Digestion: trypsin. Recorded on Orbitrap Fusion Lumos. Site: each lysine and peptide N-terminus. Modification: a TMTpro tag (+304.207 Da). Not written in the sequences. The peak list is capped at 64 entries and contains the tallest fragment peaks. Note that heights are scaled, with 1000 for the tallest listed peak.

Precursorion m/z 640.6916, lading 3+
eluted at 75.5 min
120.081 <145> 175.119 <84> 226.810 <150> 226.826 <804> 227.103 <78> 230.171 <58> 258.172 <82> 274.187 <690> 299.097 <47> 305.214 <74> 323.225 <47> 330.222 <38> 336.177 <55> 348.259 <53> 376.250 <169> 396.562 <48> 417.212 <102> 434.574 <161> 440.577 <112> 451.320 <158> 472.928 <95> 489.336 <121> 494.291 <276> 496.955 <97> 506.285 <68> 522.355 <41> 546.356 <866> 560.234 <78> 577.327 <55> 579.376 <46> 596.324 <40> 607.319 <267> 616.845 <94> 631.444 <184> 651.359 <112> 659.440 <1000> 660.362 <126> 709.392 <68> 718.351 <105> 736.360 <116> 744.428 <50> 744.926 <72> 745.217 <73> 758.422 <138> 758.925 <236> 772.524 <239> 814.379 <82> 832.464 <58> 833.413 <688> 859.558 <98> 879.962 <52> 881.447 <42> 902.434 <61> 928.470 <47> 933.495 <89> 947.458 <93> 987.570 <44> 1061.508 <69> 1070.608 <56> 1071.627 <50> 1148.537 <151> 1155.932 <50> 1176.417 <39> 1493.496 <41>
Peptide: AIGIISNNPEFADVR [90%]
Modifications: only the fixed ones; Elemental formula: C79[13C]7H139N21[15N]2O26; Error: +4.8 ppm; Bonds covered: 12 of 14; Stretches of unproven order: F11-D13
Matched peaks: 659.44 b4, 546.36 b3, 274.19 y2, 833.41 y7, 607.32 y5, 772.52 b5, 631.44 a4, 376.25 b1, 1148.54 y10, 120.08 imm. F, 489.34 b2, 736.36 y6, 718.35 y6-H2O, 417.21 y7++, 859.56 b6, 947.46 y8, 175.12 y1, 560.23 internal PEFAD, 227.10 internal PE, 305.21 intact tag, 1061.51 y9, 1070.61 b8-NH3, 348.26 a1